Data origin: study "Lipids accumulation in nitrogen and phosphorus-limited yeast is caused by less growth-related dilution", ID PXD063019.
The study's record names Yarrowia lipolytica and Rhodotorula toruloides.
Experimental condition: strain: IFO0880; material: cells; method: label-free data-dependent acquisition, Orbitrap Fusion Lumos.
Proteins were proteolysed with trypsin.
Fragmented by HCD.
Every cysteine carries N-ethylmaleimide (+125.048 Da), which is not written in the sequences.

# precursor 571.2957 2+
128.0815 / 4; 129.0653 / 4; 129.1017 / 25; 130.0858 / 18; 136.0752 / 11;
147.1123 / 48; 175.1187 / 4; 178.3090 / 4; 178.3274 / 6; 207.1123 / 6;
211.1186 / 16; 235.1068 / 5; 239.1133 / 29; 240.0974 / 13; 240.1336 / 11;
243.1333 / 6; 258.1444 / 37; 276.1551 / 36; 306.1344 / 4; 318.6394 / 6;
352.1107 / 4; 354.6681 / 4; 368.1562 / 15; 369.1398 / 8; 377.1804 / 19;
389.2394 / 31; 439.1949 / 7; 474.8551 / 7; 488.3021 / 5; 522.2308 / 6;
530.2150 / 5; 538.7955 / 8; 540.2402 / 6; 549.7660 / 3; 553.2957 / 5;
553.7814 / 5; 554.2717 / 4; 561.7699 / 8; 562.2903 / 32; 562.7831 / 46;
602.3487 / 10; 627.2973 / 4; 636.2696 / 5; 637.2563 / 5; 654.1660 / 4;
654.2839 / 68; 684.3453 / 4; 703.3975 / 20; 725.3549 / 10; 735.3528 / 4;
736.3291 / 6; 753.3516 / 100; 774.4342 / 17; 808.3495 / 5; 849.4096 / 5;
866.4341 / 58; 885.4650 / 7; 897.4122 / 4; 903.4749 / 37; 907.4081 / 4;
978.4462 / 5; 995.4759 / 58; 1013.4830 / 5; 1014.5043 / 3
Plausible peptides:
- QQE(-18.01)ATNVLEK | 65%
- something else | 35%
What each peak is: 129.10 (y1-H2O); 130.09 (y1-NH3); 147.11 (y1); 239.11 (b2-H2O); 240.10 (b2-NH3); 243.13 (int. LE); 258.14 (y2-H2O); 276.16 (y2); 368.16 (b3); 389.24 (y3); 439.19 (b4); 488.30 (y4); 522.23 (b5-H2O); 540.24 (b5); 562.29 (precursor-H2O^2); 562.78 (precursor-NH3^2); 602.35 (y5); 636.27 (b6-H2O); 637.26 (b6-NH3); 654.28 (b6); 703.40 (y6); 725.35 (a7); 736.33 (b7-NH3); 753.35 (b7); 774.43 (y7); 849.41 (b8-NH3); 866.43 (b8); 885.47 (y8); 978.45 (b9-NH3); 995.48 (b9)